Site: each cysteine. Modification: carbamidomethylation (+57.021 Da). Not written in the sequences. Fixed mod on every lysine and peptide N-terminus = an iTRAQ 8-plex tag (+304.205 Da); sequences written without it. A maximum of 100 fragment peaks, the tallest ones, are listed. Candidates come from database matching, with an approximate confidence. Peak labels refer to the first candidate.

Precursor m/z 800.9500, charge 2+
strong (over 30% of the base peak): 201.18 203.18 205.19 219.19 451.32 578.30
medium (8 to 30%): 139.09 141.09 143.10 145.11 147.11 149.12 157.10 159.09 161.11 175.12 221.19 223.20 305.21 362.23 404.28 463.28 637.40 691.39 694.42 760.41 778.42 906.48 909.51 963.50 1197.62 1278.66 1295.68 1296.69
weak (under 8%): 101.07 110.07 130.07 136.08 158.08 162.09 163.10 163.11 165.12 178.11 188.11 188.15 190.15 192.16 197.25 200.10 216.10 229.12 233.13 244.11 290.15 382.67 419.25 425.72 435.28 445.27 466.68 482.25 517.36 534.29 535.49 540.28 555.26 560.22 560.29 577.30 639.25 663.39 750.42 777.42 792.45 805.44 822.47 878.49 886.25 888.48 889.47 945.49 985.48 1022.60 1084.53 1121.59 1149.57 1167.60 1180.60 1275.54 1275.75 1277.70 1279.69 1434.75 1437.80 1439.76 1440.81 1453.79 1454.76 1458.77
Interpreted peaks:
451.32  y_1
637.40  y_2
694.42  y_3
822.47  y_4
909.51  y_5
1022.60  y_6
362.23  b_1
463.28  b_2
578.30  b_3
691.39  b_4
778.42  b_5
906.48  b_6
963.50  b_7
1149.57  b_8
805.44  y_4-NH3
445.27  b_2-H2O
560.29  b_3-H2O
760.41  b_5-H2O
888.48  b_6-H2O
889.47  b_6-NH3
945.49  b_7-H2O
435.28  a_2
750.42  a_5
878.49  a_6
1121.59  a_8
101.07  imm Q
159.09  imm W
Best match: GTDLSQGWK with an M+1 precursor
Certainty: very likely
Elemental formula: C57[13C]14H114N18[15N]2O21
Calculated monoisotopic mass: 1598.8878 Da
Matched intensity: 36%
Order not shown by the fragments: none

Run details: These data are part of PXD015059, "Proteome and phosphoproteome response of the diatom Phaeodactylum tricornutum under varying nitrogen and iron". organism=Phaeodactylum tricornutum. Conditions of this sample: material: cells. Proteins were cut into peptides with trypsin. MS used: LTQ Orbitrap Velos.